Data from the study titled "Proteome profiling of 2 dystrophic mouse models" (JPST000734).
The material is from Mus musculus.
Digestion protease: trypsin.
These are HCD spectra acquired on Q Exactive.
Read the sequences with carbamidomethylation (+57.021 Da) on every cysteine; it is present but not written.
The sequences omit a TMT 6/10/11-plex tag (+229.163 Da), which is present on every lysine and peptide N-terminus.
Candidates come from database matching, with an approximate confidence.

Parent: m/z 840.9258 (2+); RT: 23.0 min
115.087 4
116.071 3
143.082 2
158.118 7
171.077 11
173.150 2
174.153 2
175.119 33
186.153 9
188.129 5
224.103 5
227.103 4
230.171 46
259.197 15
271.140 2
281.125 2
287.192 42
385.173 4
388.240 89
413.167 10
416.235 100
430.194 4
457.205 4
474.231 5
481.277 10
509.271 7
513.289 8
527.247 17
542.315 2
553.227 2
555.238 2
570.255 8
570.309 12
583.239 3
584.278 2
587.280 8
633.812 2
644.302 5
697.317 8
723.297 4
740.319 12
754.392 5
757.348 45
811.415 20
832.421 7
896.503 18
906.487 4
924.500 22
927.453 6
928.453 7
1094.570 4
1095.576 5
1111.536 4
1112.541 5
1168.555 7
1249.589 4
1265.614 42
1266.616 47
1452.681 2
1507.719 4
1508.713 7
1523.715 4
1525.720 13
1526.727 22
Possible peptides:
1. GEPGPSGLP(ox)GP(ox)P(ox)GER - 75%
2. none of these - 25%
Neutral mass: 1679.837 Da
Assigned peaks:
* 416.235 = b2
* 388.240 = a2
* 1266.616 = y13 isotope
* 230.171 = cleaved tag
* 757.348 = y7
* 287.192 = b1
* 1265.614 = y13
* 175.119 = y1
* 924.500 = b8
* 811.415 = b7
* 896.503 = a8
* 259.197 = a1
* 740.319 = y7-17
* 570.309 = b4
* 171.077 = P(ox)G internal
* 413.167 = P(ox)P(ox)GE internal
* 587.280 = y5
* 513.289 = b3
* 570.255 = y5-17
* 509.271 = PGPSGL internal
* 1168.555 = y12
* 928.453 = y9 isotope
* 927.453 = y9
* 1112.541 = y11 isotope
* 644.302 = y6
* 474.231 = y4
* 1095.576 = b10 isotope
* 754.392 = b6
* 1111.536 = y11
* 457.205 = y4-17
* 906.487 = b8-18
* 227.103 = EP internal
* 1094.570 = b10
* 583.239 = P(ox)GP(ox)P(ox)GE internal
* 542.315 = a4
* 143.082 = P(ox)G-28 internal